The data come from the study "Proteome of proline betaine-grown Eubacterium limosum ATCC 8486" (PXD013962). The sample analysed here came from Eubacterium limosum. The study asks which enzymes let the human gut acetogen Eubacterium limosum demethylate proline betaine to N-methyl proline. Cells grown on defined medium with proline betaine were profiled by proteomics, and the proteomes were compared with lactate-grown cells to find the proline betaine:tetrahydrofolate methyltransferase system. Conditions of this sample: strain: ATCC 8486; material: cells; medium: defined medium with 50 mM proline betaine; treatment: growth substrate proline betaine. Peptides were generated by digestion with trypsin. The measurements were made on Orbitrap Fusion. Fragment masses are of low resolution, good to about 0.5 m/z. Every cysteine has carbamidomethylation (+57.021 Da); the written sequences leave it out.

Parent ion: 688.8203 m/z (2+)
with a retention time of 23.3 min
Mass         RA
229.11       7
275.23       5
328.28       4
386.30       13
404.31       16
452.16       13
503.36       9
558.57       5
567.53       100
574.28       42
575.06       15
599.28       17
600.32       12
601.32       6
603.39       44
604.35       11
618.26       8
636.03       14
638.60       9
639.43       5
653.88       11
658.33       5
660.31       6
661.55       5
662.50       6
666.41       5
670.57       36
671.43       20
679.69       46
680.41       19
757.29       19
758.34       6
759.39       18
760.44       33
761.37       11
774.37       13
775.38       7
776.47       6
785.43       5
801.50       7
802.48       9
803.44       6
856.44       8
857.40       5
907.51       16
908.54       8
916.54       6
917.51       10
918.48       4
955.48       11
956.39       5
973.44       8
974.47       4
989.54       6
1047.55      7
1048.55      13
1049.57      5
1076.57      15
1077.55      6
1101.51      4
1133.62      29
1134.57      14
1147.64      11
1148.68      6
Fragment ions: y2 +QK = 275.23, y3 +E = 404.31, y4 +V = 503.36, y5 +A = 574.28, y7 +AD = 760.44, y8 +F = 907.51, y10 +PE = 1133.62, y10++ = 567.53, b9 = 973.44, y3-H2O = 386.30, b4-H2O = 452.16, b5-H2O = 599.28, b7-H2O = 785.43, b8-H2O = 856.44, b9-H2O = 955.48, a6 = 660.31, p-H2O++ = 679.69, y7 isotope = 761.37, y8 isotope = 908.54, b9 isotope = 974.47, y10 isotope = 1134.57
Suggested sequence: ENPEFADAVEQK (prob. 99%)
Modifications: none
Chemical formula: C59H89N15O23
Calculated monoisotopic mass: 1375.6256 Da
Bonds covered: 7 of 11
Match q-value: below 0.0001
Protein match: Protein RecA (recA, A0ABT5UK38)
Protein's organism: Eubacterium limosum
Stretches of unproven order: E1-N2, P3-E4, A6-D7, Q11-K12